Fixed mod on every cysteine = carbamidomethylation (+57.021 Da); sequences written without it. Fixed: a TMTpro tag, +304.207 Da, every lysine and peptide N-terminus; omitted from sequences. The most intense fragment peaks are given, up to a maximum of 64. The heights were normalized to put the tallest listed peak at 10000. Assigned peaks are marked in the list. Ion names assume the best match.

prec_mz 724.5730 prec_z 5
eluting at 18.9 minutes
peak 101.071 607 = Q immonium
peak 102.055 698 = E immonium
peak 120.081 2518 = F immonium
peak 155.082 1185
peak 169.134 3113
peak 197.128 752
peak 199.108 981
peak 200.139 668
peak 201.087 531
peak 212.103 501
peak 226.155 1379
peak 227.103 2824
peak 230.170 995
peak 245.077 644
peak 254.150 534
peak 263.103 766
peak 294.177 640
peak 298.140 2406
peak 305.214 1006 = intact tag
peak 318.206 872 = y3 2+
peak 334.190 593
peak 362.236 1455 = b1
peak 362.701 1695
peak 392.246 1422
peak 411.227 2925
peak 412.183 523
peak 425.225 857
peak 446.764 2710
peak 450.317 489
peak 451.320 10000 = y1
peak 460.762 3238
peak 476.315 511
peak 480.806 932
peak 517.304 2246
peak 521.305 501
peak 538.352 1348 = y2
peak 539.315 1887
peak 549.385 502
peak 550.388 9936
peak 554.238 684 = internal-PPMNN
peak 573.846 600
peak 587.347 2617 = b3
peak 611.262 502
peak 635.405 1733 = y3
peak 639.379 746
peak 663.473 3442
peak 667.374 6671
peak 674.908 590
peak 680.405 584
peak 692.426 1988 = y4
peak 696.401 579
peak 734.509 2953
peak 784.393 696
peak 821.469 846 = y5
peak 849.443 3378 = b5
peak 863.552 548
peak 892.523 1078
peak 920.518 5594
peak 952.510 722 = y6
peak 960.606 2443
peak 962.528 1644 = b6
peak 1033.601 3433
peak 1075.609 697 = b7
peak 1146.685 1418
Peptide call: GPQFDLIDESNNIGPPMNNPVLMEGPSK
P(correct): 90%
Close rivals: none found
Mods: only the fixed ones | Molecular formula: C146[13C]14H254N36[15N]4O50S2 | Theoretical neutral mass: 3617.8355 Da | Mass error: -1.9 ppm | Intensity explained: 29% | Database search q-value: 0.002 | From protein: Serglycin (Srgn, P13609) | Residues: 52-79 | Neutral mass: 3617.829 Da

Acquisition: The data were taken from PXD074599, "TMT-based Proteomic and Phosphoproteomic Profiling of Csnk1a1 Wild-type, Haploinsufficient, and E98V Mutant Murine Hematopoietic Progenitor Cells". The origin of the sample is Mus musculus. The sample: material: hematopoietic progenitor cells; extract: total proteome; mixed genotypes: Csnk1a1 wild type, heterozygous floxed, haploinsufficient, E98V mutant; fraction: 28. Peptides were produced with trypsin as the protease. Instrument = Orbitrap Exploris 480; fragmentation = HCD.